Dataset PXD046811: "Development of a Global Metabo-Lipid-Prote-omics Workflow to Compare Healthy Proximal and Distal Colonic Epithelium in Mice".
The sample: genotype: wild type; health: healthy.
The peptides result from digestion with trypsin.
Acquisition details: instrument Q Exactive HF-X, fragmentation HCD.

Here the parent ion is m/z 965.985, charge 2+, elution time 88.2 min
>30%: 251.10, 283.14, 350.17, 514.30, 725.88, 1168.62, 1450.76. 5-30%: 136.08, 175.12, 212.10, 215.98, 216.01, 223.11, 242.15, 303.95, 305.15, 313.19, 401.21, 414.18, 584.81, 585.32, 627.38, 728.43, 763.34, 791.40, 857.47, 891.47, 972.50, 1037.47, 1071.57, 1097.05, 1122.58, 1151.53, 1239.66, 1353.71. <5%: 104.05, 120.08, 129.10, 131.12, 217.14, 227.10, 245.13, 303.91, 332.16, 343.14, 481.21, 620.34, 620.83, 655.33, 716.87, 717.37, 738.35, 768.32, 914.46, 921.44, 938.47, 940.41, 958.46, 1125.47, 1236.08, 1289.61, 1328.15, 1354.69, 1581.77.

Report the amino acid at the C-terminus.
Arginine (R)

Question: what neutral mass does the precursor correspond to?
1929.955 Da, where the mass equals 2 times (m/z − 1.00728).

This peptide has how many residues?
17 residues.

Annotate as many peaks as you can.
104.05 = Imm-M; 136.08 = Imm-Y; 175.12 = y(1); 212.10 = int(PN); 223.11 = a(2); 251.10 = b(2); 283.14 = int(PNA); 332.16 = b(3)-H2O; 343.14 = int(MPN); 350.17 = b(3); 414.18 = int(MPNA); 481.21 = b(4); 514.30 = y(4); 584.81 = y(10)²⁺; 585.32 = y(10)²⁺ 13C; 627.38 = y(5); 655.33 = int(PVDETI); 716.87 = y(13)-H2O²⁺; 717.37 = y(13)-NH3²⁺; 725.88 = y(13)²⁺; 728.43 = y(6); 763.34 = b(7); 791.40 = y(14)²⁺; 857.47 = y(7); 972.50 = y(8); 1071.57 = y(9); 1168.62 = y(10); 1239.66 = y(11); 1353.71 = y(12); 1450.76 = y(13)

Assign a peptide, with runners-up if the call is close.
1. SYVMPNAPVDETIPLER | high

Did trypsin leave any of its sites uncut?
Missed cleavages: none.

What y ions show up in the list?
y1, y4, y5, y6, y7, y8, y9, y10, y11, y12, y13 and y14.

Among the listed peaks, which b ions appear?
b2, b3, b4 and b7.